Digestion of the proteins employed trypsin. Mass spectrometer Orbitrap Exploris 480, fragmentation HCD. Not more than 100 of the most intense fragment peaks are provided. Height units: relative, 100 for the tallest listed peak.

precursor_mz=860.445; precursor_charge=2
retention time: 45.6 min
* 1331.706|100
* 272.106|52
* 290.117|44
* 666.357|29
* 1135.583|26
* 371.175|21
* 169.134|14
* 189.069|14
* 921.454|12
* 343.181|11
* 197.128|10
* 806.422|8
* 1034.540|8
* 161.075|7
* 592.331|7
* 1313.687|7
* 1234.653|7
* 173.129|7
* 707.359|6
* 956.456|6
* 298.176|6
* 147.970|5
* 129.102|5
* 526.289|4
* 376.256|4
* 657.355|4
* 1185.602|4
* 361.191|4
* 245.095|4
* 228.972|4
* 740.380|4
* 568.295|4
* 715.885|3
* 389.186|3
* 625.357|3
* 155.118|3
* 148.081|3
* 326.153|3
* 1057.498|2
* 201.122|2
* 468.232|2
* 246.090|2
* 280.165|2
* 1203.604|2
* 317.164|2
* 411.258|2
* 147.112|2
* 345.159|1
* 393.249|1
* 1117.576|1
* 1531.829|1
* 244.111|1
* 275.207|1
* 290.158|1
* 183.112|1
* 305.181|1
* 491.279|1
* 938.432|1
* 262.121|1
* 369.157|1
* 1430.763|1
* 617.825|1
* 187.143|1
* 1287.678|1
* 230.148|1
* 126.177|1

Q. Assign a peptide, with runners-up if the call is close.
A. GMTVPVTLDVDTDTKK
Match probability: 0.99
Competing matches: -

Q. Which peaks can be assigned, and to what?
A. y1-H2O = 129.102; y1 = 147.112; a2 = 161.075; int VP-CO = 169.134; int TV-CO = 173.129; int TV-H2O = 183.112; b2 = 189.069; int VP = 197.128; int TV = 201.122; int TK = 230.148; a3 = 262.121; b3-H2O = 272.106; y2 = 275.207; int TVP-H2O = 280.165; b3 = 290.117; int TVP = 298.176; a4 = 361.191; b4-H2O = 371.175; y3 = 376.256; b4 = 389.186; int PVTL = 411.258; b5-H2O = 468.232; y4 = 491.279; int PVTLD = 526.289; y10++ = 568.295; y5 = 592.331; y11++ = 617.825; int PVTLDV = 625.357; y12-H2O++ = 657.355; y12++ = 666.357; y6 = 707.359; y13++ = 715.885; y7 = 806.422; y8 = 921.454; y9 = 1034.540; y10-H2O = 1117.576; y10 = 1135.583; y11 = 1234.653; y12-H2O = 1313.687; y12 = 1331.706; y13 = 1430.763; y14 = 1531.829

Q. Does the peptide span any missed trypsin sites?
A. Yes, 1: after K15.